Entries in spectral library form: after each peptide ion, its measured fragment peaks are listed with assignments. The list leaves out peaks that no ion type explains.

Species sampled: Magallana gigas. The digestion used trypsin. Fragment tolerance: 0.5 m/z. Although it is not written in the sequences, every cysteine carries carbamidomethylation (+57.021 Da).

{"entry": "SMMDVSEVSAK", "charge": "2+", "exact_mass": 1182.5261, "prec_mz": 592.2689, "peak_mz": [219.1, 305.3, 483.3, 533.3, 546.3, 564.3, 583.5, 620.4, 621.2, 719.4, 834.4, 835.5, 879.4, 880.4, 965.5, 966.4], "int": [179, 205, 353, 183, 123, 363, 524, 680, 147, 198, 536, 101, 183, 111, 999, 290], "ann": ["b2", "y3", "y9 2+", "y5", "b5-H2O", "b5", "prec-H2O 2+", "y6", "y6 isotope", "y7", "y8", "y8 isotope", "b8", "b8 isotope", "y9", "b9"]}
Confidence: 0.99

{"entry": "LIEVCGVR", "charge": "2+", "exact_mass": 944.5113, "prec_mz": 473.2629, "peak_mz": [175.2, 199.3, 227.3, 331.4, 356.4, 455.5, 464.5, 491.3, 590.4, 615.5, 719.5, 720.5, 771.5], "int": [44, 208, 190, 59, 81, 133, 372, 133, 228, 52, 999, 73, 58], "ann": ["y1", "a2", "b2", "y3", "b3", "b4", "prec-H2O 2+", "y4", "y5", "b5", "y6", "y6 isotope", "b7"]}
Confidence: 0.99